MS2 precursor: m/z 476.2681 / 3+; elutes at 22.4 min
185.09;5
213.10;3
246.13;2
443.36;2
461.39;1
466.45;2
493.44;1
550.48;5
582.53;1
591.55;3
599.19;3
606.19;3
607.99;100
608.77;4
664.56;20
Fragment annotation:
- y10^2, 550.48
- y11^2, 607.99
- y12^2, 664.56
- b2, 213.10
- b11^2, 591.55
- a2, 185.09
ID: VLDNGTVQKPEVK
Assignment confidence: 0.90
PTMs: none
Monoisotopic mass: 1425.7827 Da
Error: -0.2 ppm
Share of listed intensity explained: 88%
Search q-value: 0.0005
Order taken from the database: N4-E11, V12-K13

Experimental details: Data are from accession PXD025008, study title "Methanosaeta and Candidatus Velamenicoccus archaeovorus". The sample: run type: fraction series; organism: Methanosaeta and Candidatus Velamenicoccus archaeovorus (enrichment culture); material: cells; medium: methanogenic medium with limonene as carbon source; extract: 10 000 S pellet (10kS cells); fraction: gel slice 10. The protease here was trypsin. Fragmentation by CID; spectra measured on LTQ Orbitrap Velos. Fragment tolerance: 0.5 m/z.